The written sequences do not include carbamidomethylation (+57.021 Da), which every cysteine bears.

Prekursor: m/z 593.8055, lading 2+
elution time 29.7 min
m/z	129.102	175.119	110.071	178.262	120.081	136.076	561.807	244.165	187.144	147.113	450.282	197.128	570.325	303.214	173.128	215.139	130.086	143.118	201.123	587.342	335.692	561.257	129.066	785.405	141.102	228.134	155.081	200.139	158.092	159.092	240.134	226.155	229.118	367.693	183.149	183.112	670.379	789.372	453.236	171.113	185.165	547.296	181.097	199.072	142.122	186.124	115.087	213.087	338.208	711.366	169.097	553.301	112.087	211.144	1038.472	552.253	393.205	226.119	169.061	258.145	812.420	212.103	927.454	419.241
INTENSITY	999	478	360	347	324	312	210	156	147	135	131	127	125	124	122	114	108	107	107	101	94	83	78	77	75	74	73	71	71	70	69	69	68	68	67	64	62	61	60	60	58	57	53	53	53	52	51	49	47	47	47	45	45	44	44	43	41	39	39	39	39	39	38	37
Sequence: [-17.0265]-QLLDM[+15.9949]HFKR
Confidence in the match: near certain, 99%
Modified residues: cyclisation to pyroglutamate on the N-terminus and oxidation on M5
Elemental formula: C53H83N15O14S
Monoisotopic mass: 1185.5965 Da
Precursor mass error: -0.0 ppm
Intensity explained: 33%
Bonds covered: 6 of 8
Protein: Transcriptional repressor CTCF (CTCF, P49711)
Location: 536-544
Taxon: Homo sapiens
Precursor neutral mass: 1185.596 Da
Matched peaks:
175.119 → y1+
110.071 → imm. H
120.081 → imm. F
561.807 → p-CH4SO++
450.282 → y3+
197.128 → a2+
303.214 → y2+
587.342 → y4+
335.692 → y5-CH4SO++
785.405 → y6-CH4SO+
158.092 → y1-NH3+
367.693 → y5++
670.379 → y5-CH4SO+
453.236 → b4+
338.208 → b3+
112.087 → imm. R-NH3

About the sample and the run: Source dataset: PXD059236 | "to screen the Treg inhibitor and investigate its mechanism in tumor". This sample is of Homo sapiens origin. Experimental condition: strain: HEK293T expressing RUNX1-Clu-Myc; genotype: overexpression of RUNX1-Clu-Myc; treatment: MG132 then Lanatoside C; dose: MG132 5 µM; time: MG132 1 h, then Lanatoside C 6 h. Digestion enzyme: trypsin. Spectra were acquired by HCD fragmentation; the instrument was Orbitrap Fusion Lumos.